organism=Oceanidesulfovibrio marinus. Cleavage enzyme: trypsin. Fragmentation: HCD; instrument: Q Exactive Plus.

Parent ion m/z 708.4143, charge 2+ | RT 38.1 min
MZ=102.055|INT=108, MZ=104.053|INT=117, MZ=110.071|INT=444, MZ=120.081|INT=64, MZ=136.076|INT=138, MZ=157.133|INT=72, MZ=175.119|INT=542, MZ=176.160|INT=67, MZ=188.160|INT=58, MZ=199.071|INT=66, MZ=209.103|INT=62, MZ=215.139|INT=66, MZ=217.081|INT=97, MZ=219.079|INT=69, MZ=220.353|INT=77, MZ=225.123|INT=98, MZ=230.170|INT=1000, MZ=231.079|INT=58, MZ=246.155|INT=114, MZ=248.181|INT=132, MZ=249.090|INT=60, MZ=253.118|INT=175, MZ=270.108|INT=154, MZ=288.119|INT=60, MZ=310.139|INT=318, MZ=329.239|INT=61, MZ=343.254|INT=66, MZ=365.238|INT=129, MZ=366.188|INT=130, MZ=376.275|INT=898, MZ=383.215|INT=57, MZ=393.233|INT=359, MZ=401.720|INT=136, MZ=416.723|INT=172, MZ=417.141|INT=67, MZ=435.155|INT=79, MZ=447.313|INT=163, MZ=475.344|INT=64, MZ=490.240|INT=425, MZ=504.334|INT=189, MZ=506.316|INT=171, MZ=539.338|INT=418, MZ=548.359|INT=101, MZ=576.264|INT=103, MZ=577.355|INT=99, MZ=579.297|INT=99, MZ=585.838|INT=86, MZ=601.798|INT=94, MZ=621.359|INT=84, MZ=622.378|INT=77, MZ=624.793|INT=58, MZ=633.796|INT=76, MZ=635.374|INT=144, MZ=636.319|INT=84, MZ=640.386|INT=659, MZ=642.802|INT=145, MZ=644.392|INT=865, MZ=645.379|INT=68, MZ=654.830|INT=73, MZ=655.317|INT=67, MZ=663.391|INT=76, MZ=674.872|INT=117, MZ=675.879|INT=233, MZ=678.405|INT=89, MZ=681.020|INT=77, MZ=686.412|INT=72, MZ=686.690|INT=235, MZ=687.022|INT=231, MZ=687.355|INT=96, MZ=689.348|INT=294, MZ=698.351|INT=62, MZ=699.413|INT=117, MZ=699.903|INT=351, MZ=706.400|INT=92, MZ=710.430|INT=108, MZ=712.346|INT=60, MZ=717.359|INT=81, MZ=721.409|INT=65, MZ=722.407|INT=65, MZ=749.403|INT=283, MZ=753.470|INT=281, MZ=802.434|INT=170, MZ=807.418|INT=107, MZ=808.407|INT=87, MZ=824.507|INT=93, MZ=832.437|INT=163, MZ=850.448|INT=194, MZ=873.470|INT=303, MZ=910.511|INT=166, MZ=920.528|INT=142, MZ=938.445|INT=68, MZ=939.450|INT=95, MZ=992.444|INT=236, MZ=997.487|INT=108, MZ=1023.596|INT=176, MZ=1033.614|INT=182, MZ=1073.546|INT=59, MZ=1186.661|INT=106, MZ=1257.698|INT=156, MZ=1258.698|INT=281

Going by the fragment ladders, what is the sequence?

The precursor, m/z 708.4143 with charge state 2+, has neutral mass 1414.814 Da.

From a start of water plus a proton (19.018), the y ions read from the C-terminal end:
y1 175.119: +156.101 = R
y2 246.155: +71.036 = A
y3 383.215: +137.060 = H
y 710.430: +327.215 = residues left unassigned
y 910.511: +200.081 = a gap (could be A + E, in either order)
y 1023.596: +113.085 = L/I
From the end of the y ladder to the whole peptide (MH+): 392.23 = Y with the terminal +229.16

The b series is read from the N-terminus and starts from a proton (1.007):
b1 393.233: +392.226 = Y with the terminal +229.16
b2 506.316: +113.083 = L/I
b3 577.355: +71.039 = A
b4 706.400: +129.045 = E
b6 920.528: +214.128 = a gap (could be L/I + T, in either order)
b7 1033.614: +113.086 = L/I
Remaining mass between the last b ion and MH+ - H2O: 364.20 = residues left unassigned

Putting the steps together: [TMT6plex]-YLAE<214.128>LHAR. This is not a full sequence. Any L could be I.

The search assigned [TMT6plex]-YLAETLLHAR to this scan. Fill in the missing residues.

TL accounts for the 214.128 gap (calc. 214.132).
The peptide's calculated mass is 1414.814 Da.

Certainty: 99%
What each peak is:
* 175.119 = y1 +R
* 246.155 = y2 +A
* 383.215 = y3 +H
* 710.430 = y6 +TLL
* 910.511 = y8 +AE
* 1023.596 = y9 +L
* 393.233 = b1 +[TMT6plex]-Y
* 506.316 = b2 +L
* 577.355 = b3 +A
* 706.400 = b4 +E
* 920.528 = b6 +TL
* 1033.614 = b7 +L
* 585.838 = b8^2+ +H
* 621.359 = b9^2+ +A
* 366.188 = y3-17
* 365.238 = a1
* 678.405 = a4
* 699.413 = precursor-18^2+
* 699.903 = precursor-17^2+
* 102.055 = Imm-E
* 110.071 = Imm-H
* 136.076 = Imm-Y
* 230.170 = whole tag